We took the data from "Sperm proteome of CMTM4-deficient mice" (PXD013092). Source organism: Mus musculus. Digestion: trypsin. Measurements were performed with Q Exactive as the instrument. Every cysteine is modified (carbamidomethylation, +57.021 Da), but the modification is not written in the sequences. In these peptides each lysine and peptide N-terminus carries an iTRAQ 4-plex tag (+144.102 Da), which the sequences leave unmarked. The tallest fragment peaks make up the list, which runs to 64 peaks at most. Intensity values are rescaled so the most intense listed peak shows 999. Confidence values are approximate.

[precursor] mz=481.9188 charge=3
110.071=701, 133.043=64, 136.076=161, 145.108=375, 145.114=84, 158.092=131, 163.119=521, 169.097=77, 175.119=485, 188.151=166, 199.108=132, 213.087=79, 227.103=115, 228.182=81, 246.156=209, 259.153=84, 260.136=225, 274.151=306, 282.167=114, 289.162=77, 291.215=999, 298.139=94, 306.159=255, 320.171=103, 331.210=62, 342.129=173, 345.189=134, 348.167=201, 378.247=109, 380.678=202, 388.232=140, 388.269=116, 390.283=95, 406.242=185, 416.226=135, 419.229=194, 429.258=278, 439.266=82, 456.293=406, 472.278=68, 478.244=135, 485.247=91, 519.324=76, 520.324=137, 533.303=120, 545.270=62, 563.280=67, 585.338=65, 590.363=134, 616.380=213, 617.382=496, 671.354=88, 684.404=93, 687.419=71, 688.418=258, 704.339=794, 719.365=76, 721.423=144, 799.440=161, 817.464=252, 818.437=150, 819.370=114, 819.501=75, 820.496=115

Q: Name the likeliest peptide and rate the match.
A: HHPEDVEPALR (confident)

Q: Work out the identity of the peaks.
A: 175.119 y1, 456.293 y4, 585.338 y5, 684.404 y6, 799.440 y7, 282.167 b1, 419.229 b2, 380.678 b5^2+, 158.092 y1-NH3, 439.266 y4-NH3, 298.139 internal-EPA, 342.129 internal-PED, 110.071 imm. H, 145.108 intact tag

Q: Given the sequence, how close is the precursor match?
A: theoretical_mz=481.9202; error=-2.9 ppm.

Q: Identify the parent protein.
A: Aldo-keto reductase family 1 member A1 (Akr1a1, Q9JII6), residues 86 to 96; number of other genes with the same peptide: 1.